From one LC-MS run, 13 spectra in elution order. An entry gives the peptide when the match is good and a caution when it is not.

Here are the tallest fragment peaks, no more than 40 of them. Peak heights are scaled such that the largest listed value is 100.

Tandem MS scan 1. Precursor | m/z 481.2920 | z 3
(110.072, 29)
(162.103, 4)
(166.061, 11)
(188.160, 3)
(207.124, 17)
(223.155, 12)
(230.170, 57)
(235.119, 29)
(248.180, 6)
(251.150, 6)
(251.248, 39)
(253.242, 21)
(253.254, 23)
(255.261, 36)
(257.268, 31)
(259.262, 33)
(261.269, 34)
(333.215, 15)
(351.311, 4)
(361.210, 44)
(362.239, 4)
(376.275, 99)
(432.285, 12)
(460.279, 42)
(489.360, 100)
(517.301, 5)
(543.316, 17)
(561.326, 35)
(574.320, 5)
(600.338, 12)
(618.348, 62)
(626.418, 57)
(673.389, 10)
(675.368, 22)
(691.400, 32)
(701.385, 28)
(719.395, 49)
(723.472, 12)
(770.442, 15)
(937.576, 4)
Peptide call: (tmt)-MVTGTPHIK(tmt)
Conf.: firm, 99%
Ions assigned:
(110.072, 29) "immonium H"
(162.103, 4) "?"
(166.061, 11) "?"
(188.160, 3) "?"
(207.124, 17) "int PH-CO"
(223.155, 12) "int HI-CO"
(230.170, 57) "intact tag"
(235.119, 29) "int PH"
(248.180, 6) "?"
(251.150, 6) "int HI"
(251.248, 39) "?"
(253.242, 21) "?"
(253.254, 23) "?"
(255.261, 36) "?"
(257.268, 31) "?"
(259.262, 33) "?"
(261.269, 34) "?"
(333.215, 15) "a1"
(351.311, 4) "?"
(361.210, 44) "b1"
(362.239, 4) "y4++"
(376.275, 99) "y1"
(432.285, 12) "a2"
(460.279, 42) "b2"
(489.360, 100) "y2"
(517.301, 5) "?"
(543.316, 17) "b3-H2O"
(561.326, 35) "b3"
(574.320, 5) "?"
(600.338, 12) "b4-H2O"
(618.348, 62) "b4"
(626.418, 57) "y3"
(673.389, 10) "?"
(675.368, 22) "?"
(691.400, 32) "a5"
(701.385, 28) "b5-H2O"
(719.395, 49) "b5"
(723.472, 12) "y4"
(770.442, 15) "?"
(937.576, 4) "?"

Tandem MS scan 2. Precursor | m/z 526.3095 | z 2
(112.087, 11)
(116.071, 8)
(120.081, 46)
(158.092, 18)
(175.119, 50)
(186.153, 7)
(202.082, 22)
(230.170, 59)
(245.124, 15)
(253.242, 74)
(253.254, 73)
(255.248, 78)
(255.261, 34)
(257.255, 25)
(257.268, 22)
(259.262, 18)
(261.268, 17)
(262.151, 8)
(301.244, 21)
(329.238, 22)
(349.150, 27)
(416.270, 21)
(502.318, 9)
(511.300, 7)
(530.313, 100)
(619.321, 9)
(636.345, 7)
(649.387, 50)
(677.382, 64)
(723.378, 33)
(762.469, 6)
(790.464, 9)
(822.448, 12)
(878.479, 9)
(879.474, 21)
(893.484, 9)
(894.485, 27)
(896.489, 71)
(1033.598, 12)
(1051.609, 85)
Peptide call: (tmt)-VSNFLSR
Conf.: firm, 99%
Ions assigned:
(112.087, 11) "immonium R-NH3"
(116.071, 8) "?"
(120.081, 46) "immonium F"
(158.092, 18) "y1-NH3"
(175.119, 50) "y1"
(186.153, 7) "?"
(202.082, 22) "?"
(230.170, 59) "intact tag"
(245.124, 15) "y2-NH3"
(253.242, 74) "?"
(253.254, 73) "?"
(255.248, 78) "?"
(255.261, 34) "?"
(257.255, 25) "?"
(257.268, 22) "?"
(259.262, 18) "?"
(261.268, 17) "?"
(262.151, 8) "y2"
(301.244, 21) "a1"
(329.238, 22) "b1"
(349.150, 27) "int SNF"
(416.270, 21) "b2"
(502.318, 9) "a3"
(511.300, 7) "?"
(530.313, 100) "b3"
(619.321, 9) "y5-NH3"
(636.345, 7) "y5"
(649.387, 50) "a4"
(677.382, 64) "b4"
(723.378, 33) "y6"
(762.469, 6) "a5"
(790.464, 9) "b5"
(822.448, 12) "?"
(878.479, 9) "?"
(879.474, 21) "?"
(893.484, 9) "?"
(894.485, 27) "?"
(896.489, 71) "?"
(1033.598, 12) "?"
(1051.609, 85) "prec"

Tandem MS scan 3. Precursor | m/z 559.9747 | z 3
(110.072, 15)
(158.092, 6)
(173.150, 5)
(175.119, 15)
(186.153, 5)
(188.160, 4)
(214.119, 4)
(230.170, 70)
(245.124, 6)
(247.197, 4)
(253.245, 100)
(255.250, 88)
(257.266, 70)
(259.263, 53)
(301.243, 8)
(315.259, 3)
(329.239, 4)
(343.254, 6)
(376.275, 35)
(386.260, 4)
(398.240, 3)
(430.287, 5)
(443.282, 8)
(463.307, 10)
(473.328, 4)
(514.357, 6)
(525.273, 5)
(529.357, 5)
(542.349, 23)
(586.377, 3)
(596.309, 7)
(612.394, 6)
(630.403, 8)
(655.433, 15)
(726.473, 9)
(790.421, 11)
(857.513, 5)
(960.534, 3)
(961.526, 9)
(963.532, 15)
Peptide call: [+229.1629]-LSVTVESHAC[+45.9877]K[+229.1629]
Conf.: good, 90%
Ions assigned:
(110.072, 15) "immonium H"
(158.092, 6) "?"
(173.150, 5) "?"
(175.119, 15) "?"
(186.153, 5) "?"
(188.160, 4) "?"
(214.119, 4) "?"
(230.170, 70) "intact tag"
(245.124, 6) "?"
(247.197, 4) "?"
(253.245, 100) "?"
(255.250, 88) "?"
(257.266, 70) "?"
(259.263, 53) "?"
(301.243, 8) "?"
(315.259, 3) "a1"
(329.239, 4) "?"
(343.254, 6) "b1"
(376.275, 35) "y1"
(386.260, 4) "?"
(398.240, 3) "?"
(430.287, 5) "b2"
(443.282, 8) "?"
(463.307, 10) "?"
(473.328, 4) "?"
(514.357, 6) "?"
(525.273, 5) "y2"
(529.357, 5) "b3"
(542.349, 23) "?"
(586.377, 3) "?"
(596.309, 7) "y3"
(612.394, 6) "b4-H2O"
(630.403, 8) "b4"
(655.433, 15) "?"
(726.473, 9) "?"
(790.421, 11) "?"
(857.513, 5) "?"
(960.534, 3) "?"
(961.526, 9) "?"
(963.532, 15) "?"
Probable second peptide in the scan: (tmt)-VGGVLAMSR, charge 2, m/z 559.83; its peaks: y1 175.119, b2 386.260, b3 443.282, b4 542.349, b5 655.433, b6 726.473, y8 790.421, b7 857.513

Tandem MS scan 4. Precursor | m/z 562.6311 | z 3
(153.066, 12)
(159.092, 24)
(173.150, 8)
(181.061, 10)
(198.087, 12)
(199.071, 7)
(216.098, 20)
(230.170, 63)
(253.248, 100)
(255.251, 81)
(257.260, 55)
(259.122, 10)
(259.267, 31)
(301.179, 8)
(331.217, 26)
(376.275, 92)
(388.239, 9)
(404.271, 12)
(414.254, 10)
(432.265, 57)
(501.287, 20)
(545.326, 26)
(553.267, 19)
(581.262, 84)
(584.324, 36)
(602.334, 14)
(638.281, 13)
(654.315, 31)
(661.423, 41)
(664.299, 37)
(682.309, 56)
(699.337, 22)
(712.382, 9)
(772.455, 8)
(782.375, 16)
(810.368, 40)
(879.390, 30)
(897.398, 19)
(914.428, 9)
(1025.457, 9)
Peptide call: [+229.1629]-TTC[+45.9877]TQSQVWK[+229.1629]
Conf.: good, 90%
Ions assigned:
(153.066, 12) "?"
(159.092, 24) "immonium W"
(173.150, 8) "?"
(181.061, 10) "?"
(198.087, 12) "int QS-H2O"
(199.071, 7) "?"
(216.098, 20) "int QS"
(230.170, 63) "intact tag"
(253.248, 100) "?"
(255.251, 81) "?"
(257.260, 55) "?"
(259.122, 10) "?"
(259.267, 31) "?"
(301.179, 8) "?"
(331.217, 26) "b1"
(376.275, 92) "y1"
(388.239, 9) "?"
(404.271, 12) "a2"
(414.254, 10) "b2-H2O"
(432.265, 57) "b2"
(501.287, 20) "?"
(545.326, 26) "y2-NH3"
(553.267, 19) "a3"
(581.262, 84) "b3"
(584.324, 36) "?"
(602.334, 14) "?"
(638.281, 13) "?"
(654.315, 31) "a4"
(661.423, 41) "y3"
(664.299, 37) "b4-H2O"
(682.309, 56) "b4"
(699.337, 22) "?"
(712.382, 9) "?"
(772.455, 8) "y4-NH3"
(782.375, 16) "a5"
(810.368, 40) "b5"
(879.390, 30) "b6-H2O"
(897.398, 19) "b6"
(914.428, 9) "?"
(1025.457, 9) "b7"

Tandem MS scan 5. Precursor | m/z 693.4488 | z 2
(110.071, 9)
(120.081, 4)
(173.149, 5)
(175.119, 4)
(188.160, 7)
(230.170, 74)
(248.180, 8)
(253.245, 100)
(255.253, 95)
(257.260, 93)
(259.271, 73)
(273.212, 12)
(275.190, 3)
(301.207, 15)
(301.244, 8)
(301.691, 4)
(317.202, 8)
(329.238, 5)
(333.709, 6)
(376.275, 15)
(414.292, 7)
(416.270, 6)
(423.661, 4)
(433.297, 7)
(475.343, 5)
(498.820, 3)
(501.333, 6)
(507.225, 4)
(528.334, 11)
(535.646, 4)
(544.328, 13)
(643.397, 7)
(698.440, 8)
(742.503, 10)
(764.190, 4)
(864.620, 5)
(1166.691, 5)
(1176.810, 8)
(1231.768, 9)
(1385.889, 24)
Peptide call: (tmt)-ALNLGVNVK(tmt)
Conf.: good, 90%
Ions assigned:
(110.071, 9) "?"
(120.081, 4) "?"
(173.149, 5) "?"
(175.119, 4) "?"
(188.160, 7) "?"
(230.170, 74) "intact tag"
(248.180, 8) "?"
(253.245, 100) "?"
(255.253, 95) "?"
(257.260, 93) "?"
(259.271, 73) "?"
(273.212, 12) "a1"
(275.190, 3) "?"
(301.207, 15) "b1"
(301.244, 8) "?"
(301.691, 4) "?"
(317.202, 8) "?"
(329.238, 5) "?"
(333.709, 6) "?"
(376.275, 15) "y1"
(414.292, 7) "b2"
(416.270, 6) "?"
(423.661, 4) "?"
(433.297, 7) "?"
(475.343, 5) "y2"
(498.820, 3) "?"
(501.333, 6) "?"
(507.225, 4) "?"
(528.334, 11) "b3"
(535.646, 4) "?"
(544.328, 13) "?"
(643.397, 7) "?"
(698.440, 8) "b5"
(742.503, 10) "?"
(764.190, 4) "?"
(864.620, 5) "?"
(1166.691, 5) "?"
(1176.810, 8) "?"
(1231.768, 9) "?"
(1385.889, 24) "prec"

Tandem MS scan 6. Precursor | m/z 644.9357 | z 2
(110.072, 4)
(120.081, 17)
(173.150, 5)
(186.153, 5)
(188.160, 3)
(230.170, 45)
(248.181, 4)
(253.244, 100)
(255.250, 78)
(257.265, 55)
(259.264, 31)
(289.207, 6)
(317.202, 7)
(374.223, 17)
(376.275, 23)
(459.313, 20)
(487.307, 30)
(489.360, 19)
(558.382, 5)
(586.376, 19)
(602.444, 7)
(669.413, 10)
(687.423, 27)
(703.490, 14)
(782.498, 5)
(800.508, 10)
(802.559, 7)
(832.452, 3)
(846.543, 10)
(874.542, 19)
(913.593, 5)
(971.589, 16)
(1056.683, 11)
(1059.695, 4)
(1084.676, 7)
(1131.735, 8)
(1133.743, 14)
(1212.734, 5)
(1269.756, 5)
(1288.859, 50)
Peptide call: (tmt)-SGIVTIIK(tmt)
Conf.: firm, 99%
Ions assigned:
(110.072, 4) "?"
(120.081, 17) "?"
(173.150, 5) "?"
(186.153, 5) "?"
(188.160, 3) "?"
(230.170, 45) "intact tag"
(248.181, 4) "?"
(253.244, 100) "?"
(255.250, 78) "?"
(257.265, 55) "?"
(259.264, 31) "?"
(289.207, 6) "a1"
(317.202, 7) "b1"
(374.223, 17) "b2"
(376.275, 23) "y1"
(459.313, 20) "a3"
(487.307, 30) "b3"
(489.360, 19) "y2"
(558.382, 5) "a4"
(586.376, 19) "b4"
(602.444, 7) "y3"
(669.413, 10) "b5-H2O"
(687.423, 27) "b5"
(703.490, 14) "y4"
(782.498, 5) "b6-H2O"
(800.508, 10) "b6"
(802.559, 7) "y5"
(832.452, 3) "?"
(846.543, 10) "?"
(874.542, 19) "?"
(913.593, 5) "b7"
(971.589, 16) "?"
(1056.683, 11) "?"
(1059.695, 4) "?"
(1084.676, 7) "?"
(1131.735, 8) "?"
(1133.743, 14) "?"
(1212.734, 5) "?"
(1269.756, 5) "?"
(1288.859, 50) "prec"

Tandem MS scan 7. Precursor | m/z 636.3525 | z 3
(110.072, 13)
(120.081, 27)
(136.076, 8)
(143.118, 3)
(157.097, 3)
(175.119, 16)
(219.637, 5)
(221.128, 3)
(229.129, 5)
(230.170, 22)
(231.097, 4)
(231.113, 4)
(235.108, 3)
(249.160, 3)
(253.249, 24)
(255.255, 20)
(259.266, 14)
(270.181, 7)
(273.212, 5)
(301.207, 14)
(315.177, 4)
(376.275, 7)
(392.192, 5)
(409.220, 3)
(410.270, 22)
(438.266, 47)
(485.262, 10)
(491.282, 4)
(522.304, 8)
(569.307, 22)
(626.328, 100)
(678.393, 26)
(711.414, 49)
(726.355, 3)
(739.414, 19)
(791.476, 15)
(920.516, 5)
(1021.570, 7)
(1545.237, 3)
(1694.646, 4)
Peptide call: (tmt)-AHMGIFTELGVLYAR
Conf.: firm, 99%
Ions assigned:
(110.072, 13) "immonium H"
(120.081, 27) "immonium F"
(136.076, 8) "immonium Y"
(143.118, 3) "?"
(157.097, 3) "int GV"
(175.119, 16) "y1"
(219.637, 5) "b2++"
(221.128, 3) "?"
(229.129, 5) "y2-NH3"
(230.170, 22) "intact tag"
(231.097, 4) "int TE"
(231.113, 4) "?"
(235.108, 3) "int YA"
(249.160, 3) "?"
(253.249, 24) "?"
(255.255, 20) "?"
(259.266, 14) "?"
(270.181, 7) "int LGV"
(273.212, 5) "a1"
(301.207, 14) "b1"
(315.177, 4) "?"
(376.275, 7) "?"
(392.192, 5) "y3-NH3"
(409.220, 3) "y3"
(410.270, 22) "a2"
(438.266, 47) "b2"
(485.262, 10) "b7-H2O++"
(491.282, 4) "?"
(522.304, 8) "y4"
(569.307, 22) "b3"
(626.328, 100) "b4"
(678.393, 26) "y6"
(711.414, 49) "a5"
(726.355, 3) "?"
(739.414, 19) "b5"
(791.476, 15) "y7"
(920.516, 5) "y8"
(1021.570, 7) "y9"
(1545.237, 3) "?"
(1694.646, 4) "?"

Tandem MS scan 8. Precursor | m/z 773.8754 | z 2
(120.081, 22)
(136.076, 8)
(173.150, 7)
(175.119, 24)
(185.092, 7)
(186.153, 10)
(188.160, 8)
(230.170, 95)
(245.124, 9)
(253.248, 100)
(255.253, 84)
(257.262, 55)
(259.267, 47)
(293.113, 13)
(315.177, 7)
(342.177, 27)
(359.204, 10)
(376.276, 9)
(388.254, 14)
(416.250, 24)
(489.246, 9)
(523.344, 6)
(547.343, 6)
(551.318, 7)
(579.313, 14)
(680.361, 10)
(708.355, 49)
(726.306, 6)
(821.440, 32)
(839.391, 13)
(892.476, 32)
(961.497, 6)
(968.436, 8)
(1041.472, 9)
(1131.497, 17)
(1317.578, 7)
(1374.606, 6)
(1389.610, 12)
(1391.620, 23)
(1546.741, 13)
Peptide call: [+229.1629]-WYEIAC[+45.9877]FPSR
Conf.: good, 90%
Ions assigned:
(120.081, 22) "immonium F"
(136.076, 8) "immonium Y"
(173.150, 7) "?"
(175.119, 24) "y1"
(185.092, 7) "?"
(186.153, 10) "?"
(188.160, 8) "?"
(230.170, 95) "intact tag"
(245.124, 9) "y2-NH3"
(253.248, 100) "?"
(255.253, 84) "?"
(257.262, 55) "?"
(259.267, 47) "?"
(293.113, 13) "?"
(315.177, 7) "?"
(342.177, 27) "y3-NH3"
(359.204, 10) "y3"
(376.276, 9) "?"
(388.254, 14) "a1"
(416.250, 24) "b1"
(489.246, 9) "y4-NH3"
(523.344, 6) "?"
(547.343, 6) "?"
(551.318, 7) "a2"
(579.313, 14) "b2"
(680.361, 10) "a3"
(708.355, 49) "b3"
(726.306, 6) "y6"
(821.440, 32) "b4"
(839.391, 13) "y7"
(892.476, 32) "b5"
(961.497, 6) "?"
(968.436, 8) "y8"
(1041.472, 9) "b6"
(1131.497, 17) "y9"
(1317.578, 7) "?"
(1374.606, 6) "?"
(1389.610, 12) "?"
(1391.620, 23) "?"
(1546.741, 13) "prec"

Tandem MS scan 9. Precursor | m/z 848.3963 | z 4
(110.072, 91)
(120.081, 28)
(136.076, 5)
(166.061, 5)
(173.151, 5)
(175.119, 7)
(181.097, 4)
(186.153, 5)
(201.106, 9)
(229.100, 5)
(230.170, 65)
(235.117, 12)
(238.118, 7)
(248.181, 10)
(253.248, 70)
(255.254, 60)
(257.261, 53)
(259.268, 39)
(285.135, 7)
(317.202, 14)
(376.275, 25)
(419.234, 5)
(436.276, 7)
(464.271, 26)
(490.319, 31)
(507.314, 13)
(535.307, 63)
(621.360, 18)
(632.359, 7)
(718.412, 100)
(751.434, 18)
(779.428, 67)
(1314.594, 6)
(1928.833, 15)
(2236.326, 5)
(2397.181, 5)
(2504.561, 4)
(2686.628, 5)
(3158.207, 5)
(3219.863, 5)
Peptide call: [+229.1629]-SFAPFPTGC[+45.9877]MFHSEGGLMSFEHPMNK[+229.1629]
Conf.: good, 90%
Ions assigned:
(110.072, 91) "immonium H"
(120.081, 28) "immonium F"
(136.076, 5) "?"
(166.061, 5) "?"
(173.151, 5) "?"
(175.119, 7) "?"
(181.097, 4) "?"
(186.153, 5) "?"
(201.106, 9) "int PM-CO"
(229.100, 5) "int PM"
(230.170, 65) "intact tag"
(235.117, 12) "int HP"
(238.118, 7) "?"
(248.181, 10) "?"
(253.248, 70) "?"
(255.254, 60) "?"
(257.261, 53) "?"
(259.268, 39) "?"
(285.135, 7) "int FH"
(317.202, 14) "b1"
(376.275, 25) "y1"
(419.234, 5) "?"
(436.276, 7) "a2"
(464.271, 26) "b2"
(490.319, 31) "y2"
(507.314, 13) "a3"
(535.307, 63) "b3"
(621.360, 18) "y3"
(632.359, 7) "b4"
(718.412, 100) "y4"
(751.434, 18) "a5"
(779.428, 67) "b5"
(1314.594, 6) "b10"
(1928.833, 15) "b16"
(2236.326, 5) "?"
(2397.181, 5) "?"
(2504.561, 4) "?"
(2686.628, 5) "?"
(3158.207, 5) "?"
(3219.863, 5) "?"

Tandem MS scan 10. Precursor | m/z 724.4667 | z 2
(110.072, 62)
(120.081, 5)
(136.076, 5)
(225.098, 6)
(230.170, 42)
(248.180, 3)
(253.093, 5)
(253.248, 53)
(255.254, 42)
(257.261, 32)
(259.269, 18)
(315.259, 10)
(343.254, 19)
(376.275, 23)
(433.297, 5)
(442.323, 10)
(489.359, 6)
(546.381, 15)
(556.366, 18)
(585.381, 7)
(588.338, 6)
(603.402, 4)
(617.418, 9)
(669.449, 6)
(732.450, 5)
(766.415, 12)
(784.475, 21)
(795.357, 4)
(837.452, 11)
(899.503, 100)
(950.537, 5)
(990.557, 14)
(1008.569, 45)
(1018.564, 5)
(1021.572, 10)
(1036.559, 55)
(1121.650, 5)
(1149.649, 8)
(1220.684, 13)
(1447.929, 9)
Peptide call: (tmt)-ILEFIAVGK(tmt)
Conf.: tentative, 60%
Close rivals: (tmt)-LLEFLNLK(tmt) [speculative, 25%]
Ions assigned (best match):
(110.072, 62) "?"
(120.081, 5) "immonium F"
(136.076, 5) "?"
(225.098, 6) "?"
(230.170, 42) "intact tag"
(248.180, 3) "?"
(253.093, 5) "?"
(253.248, 53) "?"
(255.254, 42) "?"
(257.261, 32) "?"
(259.269, 18) "?"
(315.259, 10) "a1"
(343.254, 19) "b1"
(376.275, 23) "y1"
(433.297, 5) "y2"
(442.323, 10) "?"
(489.359, 6) "?"
(546.381, 15) "?"
(556.366, 18) "?"
(585.381, 7) "b3"
(588.338, 6) "?"
(603.402, 4) "y4"
(617.418, 9) "?"
(669.449, 6) "?"
(732.450, 5) "b4"
(766.415, 12) "?"
(784.475, 21) "?"
(795.357, 4) "?"
(837.452, 11) "?"
(899.503, 100) "?"
(950.537, 5) "?"
(990.557, 14) "?"
(1008.569, 45) "?"
(1018.564, 5) "?"
(1021.572, 10) "?"
(1036.559, 55) "?"
(1121.650, 5) "?"
(1149.649, 8) "?"
(1220.684, 13) "?"
(1447.929, 9) "prec"

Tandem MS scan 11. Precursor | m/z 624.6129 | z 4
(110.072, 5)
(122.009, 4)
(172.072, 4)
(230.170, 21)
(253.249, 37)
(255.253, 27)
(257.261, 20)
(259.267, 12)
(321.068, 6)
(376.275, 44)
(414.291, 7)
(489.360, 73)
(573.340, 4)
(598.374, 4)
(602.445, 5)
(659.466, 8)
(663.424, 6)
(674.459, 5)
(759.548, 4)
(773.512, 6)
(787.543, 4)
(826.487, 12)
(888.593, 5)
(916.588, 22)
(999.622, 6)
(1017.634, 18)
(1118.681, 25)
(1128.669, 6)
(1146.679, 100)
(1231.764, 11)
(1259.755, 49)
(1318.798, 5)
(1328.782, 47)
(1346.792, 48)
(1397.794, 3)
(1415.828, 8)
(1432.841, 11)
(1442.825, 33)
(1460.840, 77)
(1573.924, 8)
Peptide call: [+229.1629]-SK[+229.1629]IETELSNIC[+45.9877]NGILK[+229.1629]
Conf.: good, 90%
Ions assigned:
(110.072, 5) "?"
(122.009, 4) "?"
(172.072, 4) "int NG"
(230.170, 21) "intact tag"
(253.249, 37) "?"
(255.253, 27) "?"
(257.261, 20) "?"
(259.267, 12) "?"
(321.068, 6) "int C[+45.9877]NG"
(376.275, 44) "y1"
(414.291, 7) "?"
(489.360, 73) "y2"
(573.340, 4) "?"
(598.374, 4) "?"
(602.445, 5) "y3"
(659.466, 8) "y4"
(663.424, 6) "?"
(674.459, 5) "b2"
(759.548, 4) "a3"
(773.512, 6) "y5"
(787.543, 4) "b3"
(826.487, 12) "?"
(888.593, 5) "a4"
(916.588, 22) "b4"
(999.622, 6) "b5-H2O"
(1017.634, 18) "b5"
(1118.681, 25) "a6"
(1128.669, 6) "b6-H2O"
(1146.679, 100) "b6"
(1231.764, 11) "a7"
(1259.755, 49) "b7"
(1318.798, 5) "a8"
(1328.782, 47) "b8-H2O"
(1346.792, 48) "b8"
(1397.794, 3) "?"
(1415.828, 8) "?"
(1432.841, 11) "a9"
(1442.825, 33) "b9-H2O"
(1460.840, 77) "b9"
(1573.924, 8) "b10"

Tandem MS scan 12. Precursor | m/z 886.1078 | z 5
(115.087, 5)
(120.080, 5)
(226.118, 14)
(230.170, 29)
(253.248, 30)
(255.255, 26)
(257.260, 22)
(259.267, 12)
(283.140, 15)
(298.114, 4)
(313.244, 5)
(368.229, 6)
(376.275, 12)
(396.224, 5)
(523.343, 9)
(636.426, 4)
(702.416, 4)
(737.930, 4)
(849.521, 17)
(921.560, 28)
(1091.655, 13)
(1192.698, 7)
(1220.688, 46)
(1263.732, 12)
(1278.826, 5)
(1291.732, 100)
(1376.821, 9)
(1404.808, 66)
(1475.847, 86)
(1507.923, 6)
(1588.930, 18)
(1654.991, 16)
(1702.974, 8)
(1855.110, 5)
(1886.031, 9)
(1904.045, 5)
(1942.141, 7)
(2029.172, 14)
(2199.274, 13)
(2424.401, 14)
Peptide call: (tmt)-FK(tmt)DLEEAIALNNSVPQGLSSSIFTQK(tmt)PSTIFK(tmt)
Conf.: firm, 99%
Ions assigned:
(115.087, 5) "?"
(120.080, 5) "immonium F"
(226.118, 14) "int PQ"
(230.170, 29) "intact tag"
(253.248, 30) "?"
(255.255, 26) "?"
(257.260, 22) "?"
(259.267, 12) "?"
(283.140, 15) "int PQG"
(298.114, 4) "?"
(313.244, 5) "?"
(368.229, 6) "?"
(376.275, 12) "y1"
(396.224, 5) "int PQGL"
(523.343, 9) "y2"
(636.426, 4) "y3"
(702.416, 4) "?"
(737.930, 4) "?"
(849.521, 17) "b3"
(921.560, 28) "y6"
(1091.655, 13) "b5"
(1192.698, 7) "a6"
(1220.688, 46) "b6"
(1263.732, 12) "a7"
(1278.826, 5) "y7"
(1291.732, 100) "b7"
(1376.821, 9) "a8"
(1404.808, 66) "b8"
(1475.847, 86) "b9"
(1507.923, 6) "y9"
(1588.930, 18) "b10"
(1654.991, 16) "y10"
(1702.974, 8) "b11"
(1855.110, 5) "y12"
(1886.031, 9) "b13-H2O"
(1904.045, 5) "b13"
(1942.141, 7) "y13"
(2029.172, 14) "y14"
(2199.274, 13) "y16"
(2424.401, 14) "y18"

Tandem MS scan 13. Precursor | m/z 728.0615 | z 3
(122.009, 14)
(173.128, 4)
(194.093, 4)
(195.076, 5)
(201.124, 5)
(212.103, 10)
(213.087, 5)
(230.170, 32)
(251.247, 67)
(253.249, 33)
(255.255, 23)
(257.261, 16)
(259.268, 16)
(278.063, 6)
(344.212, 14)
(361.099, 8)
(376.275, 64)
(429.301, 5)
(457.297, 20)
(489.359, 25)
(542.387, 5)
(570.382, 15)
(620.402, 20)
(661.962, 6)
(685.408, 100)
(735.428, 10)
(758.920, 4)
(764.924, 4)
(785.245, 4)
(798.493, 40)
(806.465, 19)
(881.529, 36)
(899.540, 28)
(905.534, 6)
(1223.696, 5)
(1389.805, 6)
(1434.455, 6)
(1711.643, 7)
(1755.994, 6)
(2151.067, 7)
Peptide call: [+229.1629]-NLLDLTC[+45.9877]QTVADMIK[+229.1629]
Conf.: good, 90%
Ions assigned:
(122.009, 14) "?"
(173.128, 4) "int TV-CO"
(194.093, 4) "?"
(195.076, 5) "?"
(201.124, 5) "int TV"
(212.103, 10) "?"
(213.087, 5) "?"
(230.170, 32) "intact tag"
(251.247, 67) "?"
(253.249, 33) "?"
(255.255, 23) "?"
(257.261, 16) "?"
(259.268, 16) "?"
(278.063, 6) "int C[+45.9877]Q"
(344.212, 14) "b1"
(361.099, 8) "?"
(376.275, 64) "y1"
(429.301, 5) "a2"
(457.297, 20) "b2"
(489.359, 25) "y2"
(542.387, 5) "a3"
(570.382, 15) "b3"
(620.402, 20) "y3"
(661.962, 6) "?"
(685.408, 100) "b4"
(735.428, 10) "y4"
(758.920, 4) "?"
(764.924, 4) "?"
(785.245, 4) "?"
(798.493, 40) "b5"
(806.465, 19) "y5"
(881.529, 36) "b6-H2O"
(899.540, 28) "b6"
(905.534, 6) "y6"
(1223.696, 5) "?"
(1389.805, 6) "?"
(1434.455, 6) "?"
(1711.643, 7) "?"
(1755.994, 6) "?"
(2151.067, 7) "?"

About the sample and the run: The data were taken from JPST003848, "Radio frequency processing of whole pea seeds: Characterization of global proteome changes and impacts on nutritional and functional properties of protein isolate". This sample is of Lathyrus oleraceus subsp. oleraceus origin. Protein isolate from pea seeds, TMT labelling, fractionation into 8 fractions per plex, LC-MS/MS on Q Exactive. Sample details: material: seed protein isolate. Proteins were cut into peptides with trypsin. Measured on Q Exactive.